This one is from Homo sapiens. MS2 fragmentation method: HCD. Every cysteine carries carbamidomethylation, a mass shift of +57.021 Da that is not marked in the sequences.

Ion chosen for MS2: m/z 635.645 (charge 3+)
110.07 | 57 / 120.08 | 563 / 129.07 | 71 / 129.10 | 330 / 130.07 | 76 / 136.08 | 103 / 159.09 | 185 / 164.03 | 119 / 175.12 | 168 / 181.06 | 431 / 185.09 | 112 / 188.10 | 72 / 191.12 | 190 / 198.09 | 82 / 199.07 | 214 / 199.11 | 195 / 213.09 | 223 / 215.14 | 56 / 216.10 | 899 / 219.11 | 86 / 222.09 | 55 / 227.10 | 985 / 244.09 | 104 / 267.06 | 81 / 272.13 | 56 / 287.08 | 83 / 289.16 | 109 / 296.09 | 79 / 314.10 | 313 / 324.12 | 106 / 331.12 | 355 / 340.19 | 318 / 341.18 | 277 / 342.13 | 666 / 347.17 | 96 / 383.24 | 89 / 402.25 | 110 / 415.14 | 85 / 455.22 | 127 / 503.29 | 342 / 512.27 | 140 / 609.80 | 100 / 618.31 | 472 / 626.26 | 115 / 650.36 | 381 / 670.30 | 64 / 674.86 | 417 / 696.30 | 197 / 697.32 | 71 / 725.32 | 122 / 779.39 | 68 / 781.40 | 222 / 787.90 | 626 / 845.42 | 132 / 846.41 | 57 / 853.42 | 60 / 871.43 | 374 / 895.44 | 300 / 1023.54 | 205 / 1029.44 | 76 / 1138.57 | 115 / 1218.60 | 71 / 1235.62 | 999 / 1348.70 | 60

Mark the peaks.
175.12 → y1
289.16 → y2
402.25 → y3
503.29 → y4
650.36 → y5
781.40 → y6
895.44 → y7
1023.54 → y8
512.27 → y8^2
1138.57 → y9
1235.62 → y10
618.31 → y10^2
1348.70 → y11
674.86 → y11^2
787.90 → y13^2
845.42 → y14^2
216.10 → b2
331.12 → b3
670.30 → b6
272.13 → y2-NH3
1218.60 → y10-NH3
609.80 → y10-NH3^2
779.39 → y13-NH3^2
198.09 → b2-H2O
199.07 → b2-NH3
314.10 → b3-NH3
188.10 → a2
185.09 → internal DP-CO
199.11 → internal PE-CO
213.09 → internal DP
215.14 → internal TI
227.10 → internal PE
244.09 → internal QD
324.12 → internal DPE-H2O
340.19 → internal PEL
341.18 → internal PDK
342.13 → internal DPE
455.22 → internal DPEL
120.08 → immonium F

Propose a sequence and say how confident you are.
1) SQDPELPDKNMFTINR (99%)

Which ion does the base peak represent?
The ion observed at m/z 1235.62 is y10. It represents the last 10 residues (PDKNMFTINR), charge 1+.

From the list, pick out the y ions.
y1, y2, y3, y4, y5, y6, y7, y8, y9, y10, y11, y13 and y14.

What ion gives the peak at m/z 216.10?
The peak at m/z 216.10 belongs to b2, i.e. the first 2 residues (SQ), charge 1+.

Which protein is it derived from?
Cadherin-1 (CDH1, P12830), residues 306 to 321.